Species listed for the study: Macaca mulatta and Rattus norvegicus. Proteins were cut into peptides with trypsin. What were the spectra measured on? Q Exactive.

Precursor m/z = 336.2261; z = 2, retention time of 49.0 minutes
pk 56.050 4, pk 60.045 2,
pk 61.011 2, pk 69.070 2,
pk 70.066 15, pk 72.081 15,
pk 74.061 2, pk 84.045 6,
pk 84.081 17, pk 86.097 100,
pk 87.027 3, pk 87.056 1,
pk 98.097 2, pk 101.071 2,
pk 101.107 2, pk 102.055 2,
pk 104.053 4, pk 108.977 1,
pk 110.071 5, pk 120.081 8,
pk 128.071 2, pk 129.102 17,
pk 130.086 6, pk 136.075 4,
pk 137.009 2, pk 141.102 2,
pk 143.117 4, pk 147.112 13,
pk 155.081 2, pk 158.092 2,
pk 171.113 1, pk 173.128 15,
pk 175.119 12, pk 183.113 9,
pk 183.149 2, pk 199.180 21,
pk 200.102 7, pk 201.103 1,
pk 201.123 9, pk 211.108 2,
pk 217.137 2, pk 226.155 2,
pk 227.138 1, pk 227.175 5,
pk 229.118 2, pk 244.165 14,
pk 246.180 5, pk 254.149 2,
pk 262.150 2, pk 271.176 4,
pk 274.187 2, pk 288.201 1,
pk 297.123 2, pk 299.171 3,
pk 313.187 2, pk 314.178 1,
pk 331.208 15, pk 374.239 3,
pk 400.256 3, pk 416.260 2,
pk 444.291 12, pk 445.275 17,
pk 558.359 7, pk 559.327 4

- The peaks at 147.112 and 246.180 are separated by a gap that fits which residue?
  The gap comes to 99.068. The residue that fits is valine (V), residue mass 99.068.

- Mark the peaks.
  72.081 -> V immonium, 84.081 -> K-NH3 immonium, 86.097 -> L/I immonium, 101.107 -> K immonium, 129.102 -> y1-H2O, 130.086 -> y1-NH3, 143.117 -> int(AV-CO), 147.112 -> y1, 171.113 -> int(AV), 199.180 -> a2, 200.102 -> int(AGA), 201.103 -> int(AGA) 13C, 227.175 -> b2, 246.180 -> y2, 299.171 -> int(AGAV), 313.187 -> int(LAGA), 374.239 -> y4, 445.275 -> y5, 558.359 -> y6

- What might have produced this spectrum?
  LLAGAVK (95%)

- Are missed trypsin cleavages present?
  It has none.

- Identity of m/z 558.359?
  The ion y6 gives the peak at m/z 558.359; it corresponds to the last 6 residues (LAGAVK), charge 1+.